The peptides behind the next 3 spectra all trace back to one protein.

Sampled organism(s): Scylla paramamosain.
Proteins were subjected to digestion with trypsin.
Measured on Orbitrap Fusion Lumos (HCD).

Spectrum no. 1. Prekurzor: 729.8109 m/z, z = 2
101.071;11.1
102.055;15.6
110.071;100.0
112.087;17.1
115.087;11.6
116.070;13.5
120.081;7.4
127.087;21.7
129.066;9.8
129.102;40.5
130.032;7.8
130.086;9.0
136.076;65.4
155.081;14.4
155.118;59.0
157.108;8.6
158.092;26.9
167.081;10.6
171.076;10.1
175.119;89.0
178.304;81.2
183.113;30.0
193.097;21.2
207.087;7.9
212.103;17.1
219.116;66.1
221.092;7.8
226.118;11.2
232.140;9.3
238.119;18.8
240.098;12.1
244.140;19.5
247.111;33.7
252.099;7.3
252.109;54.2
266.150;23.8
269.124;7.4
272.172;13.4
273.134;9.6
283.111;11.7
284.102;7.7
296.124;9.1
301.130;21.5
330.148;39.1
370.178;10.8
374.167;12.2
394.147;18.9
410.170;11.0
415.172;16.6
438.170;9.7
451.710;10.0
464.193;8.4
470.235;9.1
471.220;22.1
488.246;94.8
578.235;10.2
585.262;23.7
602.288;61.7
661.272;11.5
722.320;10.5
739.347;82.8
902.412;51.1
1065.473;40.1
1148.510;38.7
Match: M(ox)VM(ox)YYHNPSER (confident)
Peaks accounted for: imm. H (110.071), y4+ (488.246), y1+ (175.119), y6+ (739.347), a2+ (219.116), imm. Y (136.076), y5+ (602.288), int(HN) (252.109), y7+ (902.412), y8+ (1065.473), b3-CH4SO+ (330.148), y9-CH4SO+ (1148.510), b2+ (247.111), b2-CH4SO+ (183.113), y1-NH3+ (158.092), y5-NH3+ (585.262), y4-NH3+ (471.220), int(YH) (301.130), b3+ (394.147), int(NP) (212.103), imm. R-NH3 (112.087), int(YHN) (415.172), imm. E (102.055), y3-NH3+ (374.167), y6++ (370.178), y6-NH3+ (722.320), b9++ (578.235), y7++ (451.710), int(YH-CO) (273.134), y4-H2O+ (470.235), y1-H2O+ (157.108), int(YYH) (464.193)

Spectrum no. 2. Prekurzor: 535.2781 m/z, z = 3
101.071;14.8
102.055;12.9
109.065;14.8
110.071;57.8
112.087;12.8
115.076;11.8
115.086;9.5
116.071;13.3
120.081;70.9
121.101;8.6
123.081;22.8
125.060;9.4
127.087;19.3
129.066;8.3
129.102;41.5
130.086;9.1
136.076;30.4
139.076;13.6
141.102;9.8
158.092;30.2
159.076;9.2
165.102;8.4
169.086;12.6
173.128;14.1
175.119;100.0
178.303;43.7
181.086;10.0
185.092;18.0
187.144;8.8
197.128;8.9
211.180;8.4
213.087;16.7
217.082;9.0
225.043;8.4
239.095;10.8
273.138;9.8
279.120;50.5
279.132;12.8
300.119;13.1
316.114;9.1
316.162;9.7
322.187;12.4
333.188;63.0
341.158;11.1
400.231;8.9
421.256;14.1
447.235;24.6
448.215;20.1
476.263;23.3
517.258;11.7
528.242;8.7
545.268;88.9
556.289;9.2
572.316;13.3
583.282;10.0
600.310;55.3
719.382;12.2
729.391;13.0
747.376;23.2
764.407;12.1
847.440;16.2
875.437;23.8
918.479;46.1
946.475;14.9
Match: NSRIEFQALPDSAR (confident)
Peaks accounted for: y1+ (175.119), y5+ (545.268), imm. F (120.081), y3+ (333.188), b5+ (600.310), a8+ (918.479), y1-NH3+ (158.092), b7+ (875.437), b6+ (747.376), y4+ (448.215), int(PD-CO) (185.092), int(PD) (213.087), a7+ (847.440), b8+ (946.475), imm. Q (101.071), a5+ (572.316), int(PDS) (300.119), y7+ (729.391), imm. E (102.055), imm. R-NH3 (112.087), a6+ (719.382), b3-NH3+ (341.158), b5-NH3+ (583.282), y5++ (273.138), y3-NH3+ (316.162), int(SA) (159.076), y5-NH3+ (528.242)

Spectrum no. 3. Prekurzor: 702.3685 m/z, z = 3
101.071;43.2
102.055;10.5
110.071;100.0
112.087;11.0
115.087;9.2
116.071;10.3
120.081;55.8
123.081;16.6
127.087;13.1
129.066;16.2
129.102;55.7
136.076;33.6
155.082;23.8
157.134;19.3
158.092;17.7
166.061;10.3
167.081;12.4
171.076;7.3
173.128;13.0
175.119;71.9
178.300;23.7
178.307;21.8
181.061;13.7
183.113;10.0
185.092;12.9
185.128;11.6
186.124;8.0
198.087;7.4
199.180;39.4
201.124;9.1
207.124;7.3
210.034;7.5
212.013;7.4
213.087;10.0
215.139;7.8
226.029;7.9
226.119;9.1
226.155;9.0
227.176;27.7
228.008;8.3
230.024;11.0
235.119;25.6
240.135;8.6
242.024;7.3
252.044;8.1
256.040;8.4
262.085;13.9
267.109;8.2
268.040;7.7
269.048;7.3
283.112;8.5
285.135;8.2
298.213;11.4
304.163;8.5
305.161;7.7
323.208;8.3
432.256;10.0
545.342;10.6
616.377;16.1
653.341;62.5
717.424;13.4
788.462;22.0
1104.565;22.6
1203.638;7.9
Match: LLALNM(ox)ETVSNDATALKER (confident)
Peaks accounted for: y1+ (175.119), a2+ (199.180), b2+ (227.176), y10+ (1104.565), y7+ (788.462), y1-NH3+ (158.092), y5+ (616.377), y6+ (717.424), b3+ (298.213), imm. R-NH3 (112.087), y4+ (545.342), imm. E (102.055), y3+ (432.256), y2+ (304.163), y11+ (1203.638)

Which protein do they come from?
Laminin subunit alpha (O3P69_010835, A0AAW0TGI6).